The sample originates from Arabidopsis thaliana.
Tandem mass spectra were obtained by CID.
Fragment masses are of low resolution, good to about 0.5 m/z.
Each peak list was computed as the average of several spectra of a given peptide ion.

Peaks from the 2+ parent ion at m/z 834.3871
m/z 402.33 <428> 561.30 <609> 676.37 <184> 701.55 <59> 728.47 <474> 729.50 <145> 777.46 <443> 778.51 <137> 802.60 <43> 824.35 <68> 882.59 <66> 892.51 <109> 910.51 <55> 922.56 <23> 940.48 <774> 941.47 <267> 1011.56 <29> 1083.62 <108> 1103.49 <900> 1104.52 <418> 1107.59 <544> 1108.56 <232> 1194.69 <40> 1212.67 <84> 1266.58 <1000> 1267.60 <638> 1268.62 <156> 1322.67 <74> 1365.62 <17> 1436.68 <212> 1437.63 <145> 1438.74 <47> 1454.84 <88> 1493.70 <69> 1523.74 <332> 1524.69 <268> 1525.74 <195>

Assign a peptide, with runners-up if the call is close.
(itraq4)-SGIYYYTDEQER (secure)

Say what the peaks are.
b3+ 402.33, y4+ 561.30, y5+ 676.37, b5+ 728.47, b5+ M+1 729.50, y6+ 777.46, y6+ M+1 778.51, y7-H2O+ 922.56, y7+ 940.48, y7+ M+1 941.47, y8+ 1103.49, y8+ M+1 1104.52, b8+ 1107.59, b8+ M+1 1108.56, y9+ 1266.58, y9+ M+1 1267.60, y11+ 1436.68, y11+ M+1 1437.63, b11+ 1493.70

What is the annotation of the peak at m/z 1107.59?
The ion at m/z 1107.59 is b8+, corresponding to the first 8 residues (SGIYYYTD), charge 1+.

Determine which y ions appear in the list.
y4, y5, y6, y7, y8, y9 and y11.

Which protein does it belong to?
Peptide methionine sulfoxide reductase A4, chloroplastic (MSR4, P54150), residues 185 to 196.